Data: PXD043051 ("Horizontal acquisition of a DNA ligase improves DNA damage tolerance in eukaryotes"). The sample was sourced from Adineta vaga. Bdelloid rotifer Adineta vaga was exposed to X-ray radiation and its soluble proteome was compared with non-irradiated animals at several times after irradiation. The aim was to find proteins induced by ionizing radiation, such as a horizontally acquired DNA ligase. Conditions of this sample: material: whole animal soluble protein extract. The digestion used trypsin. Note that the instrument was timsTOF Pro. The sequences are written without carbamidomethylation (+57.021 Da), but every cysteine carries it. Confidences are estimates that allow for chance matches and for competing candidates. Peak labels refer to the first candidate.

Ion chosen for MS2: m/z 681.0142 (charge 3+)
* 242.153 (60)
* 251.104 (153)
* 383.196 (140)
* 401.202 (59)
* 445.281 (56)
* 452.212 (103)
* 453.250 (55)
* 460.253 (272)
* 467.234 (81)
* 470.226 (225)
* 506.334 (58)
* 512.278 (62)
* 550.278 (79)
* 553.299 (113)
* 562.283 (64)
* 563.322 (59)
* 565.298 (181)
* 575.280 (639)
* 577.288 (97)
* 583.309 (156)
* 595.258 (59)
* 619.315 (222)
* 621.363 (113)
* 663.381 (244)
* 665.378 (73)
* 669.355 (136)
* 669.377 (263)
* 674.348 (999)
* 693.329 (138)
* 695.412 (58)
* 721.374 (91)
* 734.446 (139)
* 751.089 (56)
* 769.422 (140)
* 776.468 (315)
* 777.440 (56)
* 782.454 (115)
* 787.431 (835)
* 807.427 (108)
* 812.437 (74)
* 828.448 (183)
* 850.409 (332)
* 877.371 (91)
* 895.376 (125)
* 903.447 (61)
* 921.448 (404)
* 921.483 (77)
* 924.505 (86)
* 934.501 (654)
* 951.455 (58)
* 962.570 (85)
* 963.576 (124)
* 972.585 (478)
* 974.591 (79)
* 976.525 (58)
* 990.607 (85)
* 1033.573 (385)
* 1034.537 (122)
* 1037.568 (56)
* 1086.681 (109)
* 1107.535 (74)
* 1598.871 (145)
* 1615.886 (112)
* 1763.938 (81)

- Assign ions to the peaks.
  460.253 y4, 575.280 y5, 674.348 y6, 787.431 y7, 934.501 y8, 1033.573 y9, 1615.886 y15, 693.329 b6, 895.376 b8, 1107.535 b10, 769.422 y7-H2O, 1598.871 y15-NH3, 877.371 b8-H2O, 251.104 a2, 383.196 internal PAVD, 470.226 internal PAVDS, 583.309 internal PAVDSI

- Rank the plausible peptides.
  DYFPAVDSIVFLVDAVDR - 0.99

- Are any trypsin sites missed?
  No.

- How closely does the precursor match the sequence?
  We calculate m/z 681.0141, so the error is +0.2 ppm.

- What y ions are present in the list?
  y4, y5, y6, y7, y8, y9 and y15.

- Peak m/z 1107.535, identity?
  The peak at m/z 1107.535 is the ion b10, which here means the first 10 residues (DYFPAVDSIV), charge 1+.